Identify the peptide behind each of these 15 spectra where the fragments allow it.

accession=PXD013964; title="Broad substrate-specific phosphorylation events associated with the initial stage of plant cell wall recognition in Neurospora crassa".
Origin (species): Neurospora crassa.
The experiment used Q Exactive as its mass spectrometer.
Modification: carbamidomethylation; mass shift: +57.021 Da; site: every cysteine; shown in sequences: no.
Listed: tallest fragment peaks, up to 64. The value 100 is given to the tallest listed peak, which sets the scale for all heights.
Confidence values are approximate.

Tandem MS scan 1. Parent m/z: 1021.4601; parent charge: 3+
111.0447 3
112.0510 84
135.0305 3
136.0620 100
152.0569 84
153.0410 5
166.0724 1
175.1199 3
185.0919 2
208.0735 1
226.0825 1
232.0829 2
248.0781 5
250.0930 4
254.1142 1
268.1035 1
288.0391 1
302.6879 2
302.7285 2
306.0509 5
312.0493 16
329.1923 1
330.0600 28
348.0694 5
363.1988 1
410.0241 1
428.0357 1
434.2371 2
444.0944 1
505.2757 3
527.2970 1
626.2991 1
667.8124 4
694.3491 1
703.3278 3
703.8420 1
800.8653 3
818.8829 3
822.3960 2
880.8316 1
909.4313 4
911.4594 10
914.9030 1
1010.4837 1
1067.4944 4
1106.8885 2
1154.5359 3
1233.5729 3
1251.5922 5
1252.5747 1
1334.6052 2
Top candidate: unassigned

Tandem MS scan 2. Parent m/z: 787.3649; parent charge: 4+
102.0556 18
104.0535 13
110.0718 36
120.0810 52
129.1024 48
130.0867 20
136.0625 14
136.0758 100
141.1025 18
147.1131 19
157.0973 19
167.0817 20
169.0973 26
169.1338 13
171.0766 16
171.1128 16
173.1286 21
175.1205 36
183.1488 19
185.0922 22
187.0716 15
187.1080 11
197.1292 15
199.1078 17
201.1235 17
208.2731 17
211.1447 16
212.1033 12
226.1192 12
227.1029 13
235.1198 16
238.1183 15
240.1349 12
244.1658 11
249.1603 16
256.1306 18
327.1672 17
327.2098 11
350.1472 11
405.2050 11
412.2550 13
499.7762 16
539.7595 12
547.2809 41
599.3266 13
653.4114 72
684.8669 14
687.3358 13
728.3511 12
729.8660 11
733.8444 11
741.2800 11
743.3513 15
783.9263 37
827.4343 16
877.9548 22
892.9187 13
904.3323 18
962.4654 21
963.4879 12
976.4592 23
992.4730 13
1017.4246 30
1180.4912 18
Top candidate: no reliable match

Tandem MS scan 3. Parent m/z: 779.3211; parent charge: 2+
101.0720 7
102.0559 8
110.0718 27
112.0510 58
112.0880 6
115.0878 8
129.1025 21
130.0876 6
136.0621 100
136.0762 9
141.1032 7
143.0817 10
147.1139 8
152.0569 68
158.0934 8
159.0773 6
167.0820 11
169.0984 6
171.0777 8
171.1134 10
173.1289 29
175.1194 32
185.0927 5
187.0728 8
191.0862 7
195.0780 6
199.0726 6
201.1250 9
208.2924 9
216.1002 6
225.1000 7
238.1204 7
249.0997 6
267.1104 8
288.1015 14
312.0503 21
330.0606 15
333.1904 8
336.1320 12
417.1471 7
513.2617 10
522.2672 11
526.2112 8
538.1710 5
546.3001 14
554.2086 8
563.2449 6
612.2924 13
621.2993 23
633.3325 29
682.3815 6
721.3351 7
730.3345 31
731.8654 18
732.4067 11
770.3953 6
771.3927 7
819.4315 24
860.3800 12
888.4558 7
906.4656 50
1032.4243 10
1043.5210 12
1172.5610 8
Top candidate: SMS[+79.9663]EHSSVSGGGLSR (0.85); else S[+79.9663]MSEHSSVSGGGLSR (0.15)
Too few site-determining ions to place the modification firmly.
PTMs: phosphorylation on S3 | Elemental formula: C57H97N20O27PS | Mass error: -0.9 ppm | Cleavages seen: 8 of 14
Peak labels, taking the likeliest candidate: 906.4656 = y10, 175.1194 = y1, 730.3345 = parent-98^2, 633.3325 = y7, 110.0718 = immonium H, 819.4315 = y9, 621.2993 = y13-98^2, 546.3001 = y6, 288.1015 = b3-98, 1043.5210 = y11, 522.2672 = y11^2, 732.4067 = y8, 513.2617 = y11-18^2, 554.2086 = b5-98, 1172.5610 = y12, 158.0934 = y1-17, 102.0559 = immonium E, 191.0862 = a2, 888.4558 = y10-18, 417.1471 = b4-98, 112.0880 = immonium R-17

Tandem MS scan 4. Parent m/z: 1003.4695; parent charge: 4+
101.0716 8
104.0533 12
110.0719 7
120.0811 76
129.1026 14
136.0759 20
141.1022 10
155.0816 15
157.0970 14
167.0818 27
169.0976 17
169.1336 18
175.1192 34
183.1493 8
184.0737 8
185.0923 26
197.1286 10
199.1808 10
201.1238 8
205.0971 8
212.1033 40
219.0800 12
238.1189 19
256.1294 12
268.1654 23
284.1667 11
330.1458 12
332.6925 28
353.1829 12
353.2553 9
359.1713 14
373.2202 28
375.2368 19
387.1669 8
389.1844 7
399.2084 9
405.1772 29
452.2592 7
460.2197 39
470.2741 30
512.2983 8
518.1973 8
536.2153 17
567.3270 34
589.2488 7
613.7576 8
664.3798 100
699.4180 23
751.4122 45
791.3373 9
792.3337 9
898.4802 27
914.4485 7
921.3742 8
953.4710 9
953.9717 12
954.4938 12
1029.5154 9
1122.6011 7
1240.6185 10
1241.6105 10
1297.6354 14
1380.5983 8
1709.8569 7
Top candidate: no reliable match

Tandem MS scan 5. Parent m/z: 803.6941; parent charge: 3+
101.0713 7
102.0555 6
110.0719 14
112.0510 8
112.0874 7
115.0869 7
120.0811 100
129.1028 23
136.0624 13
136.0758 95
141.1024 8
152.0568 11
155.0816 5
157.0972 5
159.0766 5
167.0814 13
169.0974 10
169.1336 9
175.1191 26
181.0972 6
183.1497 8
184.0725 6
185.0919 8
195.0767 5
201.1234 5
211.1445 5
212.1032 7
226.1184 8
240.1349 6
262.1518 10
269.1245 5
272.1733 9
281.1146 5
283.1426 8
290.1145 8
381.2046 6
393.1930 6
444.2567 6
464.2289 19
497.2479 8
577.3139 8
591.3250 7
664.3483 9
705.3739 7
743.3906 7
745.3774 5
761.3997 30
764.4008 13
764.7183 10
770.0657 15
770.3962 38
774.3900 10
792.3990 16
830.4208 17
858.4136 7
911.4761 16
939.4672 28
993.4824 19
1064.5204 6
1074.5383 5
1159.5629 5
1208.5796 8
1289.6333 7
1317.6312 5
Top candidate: not identified

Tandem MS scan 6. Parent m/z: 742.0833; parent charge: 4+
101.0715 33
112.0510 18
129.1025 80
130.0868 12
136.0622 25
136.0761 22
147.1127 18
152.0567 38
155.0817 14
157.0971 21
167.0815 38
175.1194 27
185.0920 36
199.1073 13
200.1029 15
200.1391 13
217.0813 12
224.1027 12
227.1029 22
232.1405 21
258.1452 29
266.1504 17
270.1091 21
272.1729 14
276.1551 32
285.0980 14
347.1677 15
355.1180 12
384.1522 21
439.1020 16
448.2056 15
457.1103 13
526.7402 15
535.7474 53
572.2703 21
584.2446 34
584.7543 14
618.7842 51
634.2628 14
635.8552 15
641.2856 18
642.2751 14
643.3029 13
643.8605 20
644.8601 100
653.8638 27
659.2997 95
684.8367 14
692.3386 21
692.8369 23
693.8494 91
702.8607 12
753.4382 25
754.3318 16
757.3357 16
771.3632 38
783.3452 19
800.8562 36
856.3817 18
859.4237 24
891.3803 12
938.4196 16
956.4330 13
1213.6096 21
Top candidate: no peptide assigned

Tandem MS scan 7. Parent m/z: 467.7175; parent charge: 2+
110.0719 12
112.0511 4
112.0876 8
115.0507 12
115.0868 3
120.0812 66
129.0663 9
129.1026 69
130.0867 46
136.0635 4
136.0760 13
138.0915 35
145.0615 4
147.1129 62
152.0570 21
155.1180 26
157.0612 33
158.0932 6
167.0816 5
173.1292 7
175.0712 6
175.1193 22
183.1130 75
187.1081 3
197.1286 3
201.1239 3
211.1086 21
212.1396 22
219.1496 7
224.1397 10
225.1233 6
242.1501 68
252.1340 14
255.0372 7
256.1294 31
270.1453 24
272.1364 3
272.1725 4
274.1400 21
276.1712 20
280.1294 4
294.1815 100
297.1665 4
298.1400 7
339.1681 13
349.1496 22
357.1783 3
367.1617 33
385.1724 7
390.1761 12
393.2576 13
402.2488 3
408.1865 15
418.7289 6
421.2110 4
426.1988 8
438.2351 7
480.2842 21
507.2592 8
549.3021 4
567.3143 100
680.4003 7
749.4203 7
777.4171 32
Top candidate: SS[+79.9663]ISSVFK (0.65); else S[+79.9663]SISSVFK (0.30)
Too few site-determining ions to place the modification firmly.
Peak labels, taking the likeliest candidate: 294.1815 = y2, 567.3143 = y5, 129.1026 = y1-18, 120.0812 = immonium F, 147.1129 = y1, 130.0867 = y1-17, 157.0612 = b2-98, 256.1294 = internal SSV-18, 270.1453 = b3-98, 274.1400 = internal SSV, 480.2842 = y4, 276.1712 = y2-18, 393.2576 = y3, 680.4003 = y6, 749.4203 = y7-98, 255.0372 = b2, 418.7289 = parent-98^2, 549.3021 = y5-18, 421.2110 = internal SSVF, 357.1783 = b4-98

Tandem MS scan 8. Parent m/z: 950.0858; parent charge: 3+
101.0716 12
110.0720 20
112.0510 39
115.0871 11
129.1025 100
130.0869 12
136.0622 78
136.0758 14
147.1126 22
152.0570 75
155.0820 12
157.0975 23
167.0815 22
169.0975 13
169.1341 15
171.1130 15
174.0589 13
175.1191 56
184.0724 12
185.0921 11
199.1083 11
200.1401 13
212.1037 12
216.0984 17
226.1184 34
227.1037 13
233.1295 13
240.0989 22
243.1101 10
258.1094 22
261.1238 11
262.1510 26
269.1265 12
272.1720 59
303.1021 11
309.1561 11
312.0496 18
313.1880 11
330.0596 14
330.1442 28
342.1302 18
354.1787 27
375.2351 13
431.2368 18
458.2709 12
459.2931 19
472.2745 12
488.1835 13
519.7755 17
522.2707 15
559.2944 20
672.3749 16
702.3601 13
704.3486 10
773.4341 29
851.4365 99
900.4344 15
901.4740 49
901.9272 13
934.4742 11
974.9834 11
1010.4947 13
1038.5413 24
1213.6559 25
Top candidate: no reliable match

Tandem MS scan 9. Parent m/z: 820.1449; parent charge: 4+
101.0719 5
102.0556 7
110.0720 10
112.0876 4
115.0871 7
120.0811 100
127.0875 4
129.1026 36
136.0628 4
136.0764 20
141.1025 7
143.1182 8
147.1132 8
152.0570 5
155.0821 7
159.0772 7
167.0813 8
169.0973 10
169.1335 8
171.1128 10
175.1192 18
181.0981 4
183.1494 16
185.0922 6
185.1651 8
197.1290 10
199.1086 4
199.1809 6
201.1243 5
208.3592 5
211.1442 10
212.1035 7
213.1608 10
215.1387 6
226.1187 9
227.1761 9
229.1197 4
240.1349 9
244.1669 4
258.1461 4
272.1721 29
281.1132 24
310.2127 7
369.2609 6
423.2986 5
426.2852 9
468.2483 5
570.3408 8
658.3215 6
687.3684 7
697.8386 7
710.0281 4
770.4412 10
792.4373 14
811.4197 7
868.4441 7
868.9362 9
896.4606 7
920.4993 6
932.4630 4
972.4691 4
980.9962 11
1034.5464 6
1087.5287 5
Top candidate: not identified

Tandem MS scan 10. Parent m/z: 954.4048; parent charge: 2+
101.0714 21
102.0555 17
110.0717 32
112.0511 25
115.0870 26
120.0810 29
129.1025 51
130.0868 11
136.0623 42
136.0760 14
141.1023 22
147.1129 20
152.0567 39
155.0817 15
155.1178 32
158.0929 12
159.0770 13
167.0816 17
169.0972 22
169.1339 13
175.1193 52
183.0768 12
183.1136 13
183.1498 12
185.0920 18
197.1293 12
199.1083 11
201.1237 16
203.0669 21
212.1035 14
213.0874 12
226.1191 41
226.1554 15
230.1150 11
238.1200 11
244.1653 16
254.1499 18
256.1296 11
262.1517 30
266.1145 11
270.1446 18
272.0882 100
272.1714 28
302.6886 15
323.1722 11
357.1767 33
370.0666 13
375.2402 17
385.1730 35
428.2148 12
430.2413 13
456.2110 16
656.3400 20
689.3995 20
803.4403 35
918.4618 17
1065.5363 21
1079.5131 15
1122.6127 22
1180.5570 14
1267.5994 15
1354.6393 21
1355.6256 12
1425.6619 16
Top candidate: SDS[+79.9663]IASSDFDNGGSILSR (0.90); else S[+79.9663]DSIASSDFDNGGSILSR (0.10)
Too few site-determining ions to place the modification firmly.
PTMs: phosphorylation on S3 | Elemental formula: C74H119N22O35P | Mass error: +0.2 ppm | Cleavages seen: 13 of 17
Peak labels, taking the likeliest candidate: 272.0882 = b3-98, 175.1193 = y1, 803.4403 = y8, 385.1730 = b4-98, 262.1517 = y2, 120.0810 = immonium F, 1354.6393 = y13, 1065.5363 = y10, 203.0669 = b2, 689.3995 = y7, 375.2402 = y3, 918.4618 = y9, 456.2110 = b5-98, 1425.6619 = y14, 1267.5994 = y12, 1180.5570 = y11, 370.0666 = b3, 158.0929 = y1-17, 1355.6256 = y13 iso1

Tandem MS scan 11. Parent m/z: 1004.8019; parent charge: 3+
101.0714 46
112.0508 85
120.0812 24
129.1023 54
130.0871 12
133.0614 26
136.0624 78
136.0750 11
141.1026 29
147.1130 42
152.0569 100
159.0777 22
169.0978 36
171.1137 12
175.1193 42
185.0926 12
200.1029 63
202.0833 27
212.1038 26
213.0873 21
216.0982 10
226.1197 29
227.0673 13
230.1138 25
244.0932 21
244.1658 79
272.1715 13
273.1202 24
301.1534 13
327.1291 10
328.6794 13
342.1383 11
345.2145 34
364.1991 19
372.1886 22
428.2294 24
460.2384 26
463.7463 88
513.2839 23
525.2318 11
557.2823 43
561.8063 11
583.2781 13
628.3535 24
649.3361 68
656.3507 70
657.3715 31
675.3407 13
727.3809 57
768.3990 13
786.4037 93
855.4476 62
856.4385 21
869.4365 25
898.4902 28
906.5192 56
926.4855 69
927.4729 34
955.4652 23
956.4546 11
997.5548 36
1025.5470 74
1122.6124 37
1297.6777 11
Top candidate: none found

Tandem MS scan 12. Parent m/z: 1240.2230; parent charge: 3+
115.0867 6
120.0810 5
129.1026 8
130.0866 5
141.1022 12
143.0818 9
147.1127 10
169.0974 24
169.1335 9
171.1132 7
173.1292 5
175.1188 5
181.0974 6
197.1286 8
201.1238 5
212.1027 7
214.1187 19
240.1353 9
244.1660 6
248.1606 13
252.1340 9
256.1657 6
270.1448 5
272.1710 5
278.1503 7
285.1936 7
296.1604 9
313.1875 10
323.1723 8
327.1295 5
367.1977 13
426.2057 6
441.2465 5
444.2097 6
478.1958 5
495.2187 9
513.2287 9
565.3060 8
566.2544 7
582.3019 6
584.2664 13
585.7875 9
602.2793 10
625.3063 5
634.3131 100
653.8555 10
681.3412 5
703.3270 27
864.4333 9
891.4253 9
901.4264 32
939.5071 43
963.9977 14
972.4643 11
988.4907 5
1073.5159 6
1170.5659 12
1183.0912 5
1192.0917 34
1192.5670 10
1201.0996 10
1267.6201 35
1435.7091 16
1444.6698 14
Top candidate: no peptide assigned

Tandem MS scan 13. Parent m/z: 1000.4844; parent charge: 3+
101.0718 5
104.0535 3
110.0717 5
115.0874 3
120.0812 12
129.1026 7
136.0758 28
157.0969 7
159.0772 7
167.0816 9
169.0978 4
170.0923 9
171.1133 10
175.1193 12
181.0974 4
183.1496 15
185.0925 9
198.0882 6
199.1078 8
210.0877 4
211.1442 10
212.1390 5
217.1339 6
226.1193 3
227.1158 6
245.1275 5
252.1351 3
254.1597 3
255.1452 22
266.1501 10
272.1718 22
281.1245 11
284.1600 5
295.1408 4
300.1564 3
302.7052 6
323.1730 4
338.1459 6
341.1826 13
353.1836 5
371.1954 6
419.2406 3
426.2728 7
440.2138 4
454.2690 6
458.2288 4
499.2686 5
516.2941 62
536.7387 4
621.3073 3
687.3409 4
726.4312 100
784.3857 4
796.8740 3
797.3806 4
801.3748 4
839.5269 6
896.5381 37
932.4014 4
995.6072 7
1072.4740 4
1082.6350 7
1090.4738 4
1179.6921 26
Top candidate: no confident match

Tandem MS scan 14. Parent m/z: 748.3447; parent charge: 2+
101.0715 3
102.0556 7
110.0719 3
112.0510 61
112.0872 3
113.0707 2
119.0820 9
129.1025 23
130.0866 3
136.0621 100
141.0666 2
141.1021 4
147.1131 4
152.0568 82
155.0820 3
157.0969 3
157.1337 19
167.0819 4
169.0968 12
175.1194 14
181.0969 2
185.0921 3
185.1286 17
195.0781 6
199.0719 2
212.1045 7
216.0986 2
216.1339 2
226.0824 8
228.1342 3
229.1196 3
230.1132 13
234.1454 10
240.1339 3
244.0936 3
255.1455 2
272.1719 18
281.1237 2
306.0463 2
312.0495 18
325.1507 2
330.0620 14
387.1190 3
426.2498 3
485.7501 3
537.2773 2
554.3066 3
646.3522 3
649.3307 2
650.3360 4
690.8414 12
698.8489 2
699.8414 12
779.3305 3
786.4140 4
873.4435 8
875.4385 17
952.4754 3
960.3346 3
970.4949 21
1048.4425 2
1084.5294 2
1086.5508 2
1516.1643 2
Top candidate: ALENPSAS[+79.9663]TTATPR (0.60); else ALENPS[+79.9663]ASTTATPR (0.20); else ALENPSASTTAT[+79.9663]PR (0.15)
Too few site-determining ions to place the modification firmly.
Peak labels, taking the likeliest candidate: 970.4949 = y10-98, 157.1337 = a2, 272.1719 = y2, 185.1286 = b2, 175.1194 = y1, 873.4435 = y9-98, 102.0556 = immonium E, 786.4140 = y8-98, 646.3522 = y6, 485.7501 = y10-98^2, 112.0872 = immonium R-17, 426.2498 = y4-18, 255.1455 = y2-17, 1084.5294 = y11-98

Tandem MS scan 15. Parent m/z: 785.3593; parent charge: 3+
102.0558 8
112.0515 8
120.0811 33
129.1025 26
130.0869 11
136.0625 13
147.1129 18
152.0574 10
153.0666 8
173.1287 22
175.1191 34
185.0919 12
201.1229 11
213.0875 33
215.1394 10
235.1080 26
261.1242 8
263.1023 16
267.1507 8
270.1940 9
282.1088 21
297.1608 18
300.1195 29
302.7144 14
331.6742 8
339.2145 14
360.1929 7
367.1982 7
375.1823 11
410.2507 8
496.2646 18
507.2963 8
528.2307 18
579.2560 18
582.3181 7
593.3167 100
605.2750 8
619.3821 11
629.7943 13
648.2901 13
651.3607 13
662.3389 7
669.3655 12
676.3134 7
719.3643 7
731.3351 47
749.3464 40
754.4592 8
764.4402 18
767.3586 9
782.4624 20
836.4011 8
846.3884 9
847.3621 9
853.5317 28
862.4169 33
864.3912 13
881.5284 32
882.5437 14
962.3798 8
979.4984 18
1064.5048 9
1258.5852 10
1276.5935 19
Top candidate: none found